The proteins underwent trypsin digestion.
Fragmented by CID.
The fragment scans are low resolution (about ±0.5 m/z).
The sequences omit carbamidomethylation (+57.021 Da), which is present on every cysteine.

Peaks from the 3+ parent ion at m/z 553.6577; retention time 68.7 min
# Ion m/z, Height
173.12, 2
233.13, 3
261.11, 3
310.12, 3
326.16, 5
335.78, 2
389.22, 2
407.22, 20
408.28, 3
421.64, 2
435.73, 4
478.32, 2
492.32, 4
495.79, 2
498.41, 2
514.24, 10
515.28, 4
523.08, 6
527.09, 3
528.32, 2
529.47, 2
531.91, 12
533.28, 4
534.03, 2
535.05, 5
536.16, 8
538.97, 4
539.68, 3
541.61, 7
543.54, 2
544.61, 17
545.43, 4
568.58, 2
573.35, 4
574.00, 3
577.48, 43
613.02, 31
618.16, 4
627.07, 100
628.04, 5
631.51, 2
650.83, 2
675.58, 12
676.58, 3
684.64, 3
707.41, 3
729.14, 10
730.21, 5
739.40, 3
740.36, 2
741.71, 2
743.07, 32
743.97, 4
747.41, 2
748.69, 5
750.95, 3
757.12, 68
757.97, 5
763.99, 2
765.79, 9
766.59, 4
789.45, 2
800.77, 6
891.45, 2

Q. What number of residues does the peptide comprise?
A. Peptide length = 14 residues.

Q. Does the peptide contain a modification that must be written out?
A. No, nothing to report.

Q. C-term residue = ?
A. It is lysine (K).

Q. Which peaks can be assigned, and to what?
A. y2 at 310.12; y3 at 407.22; y7 at 789.45; y10^2+ at 573.35; b4 at 514.24; b10^2+ at 577.48; b11^2+ at 627.07; b12^2+ at 675.58; b13^2+ at 757.12; y13-H2O^2+ at 743.07; b6-H2O at 739.40; y3 isotope at 408.28; b4 isotope at 515.28

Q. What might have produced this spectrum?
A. REIDRSIIIGVPYK
Match confidence: 0.99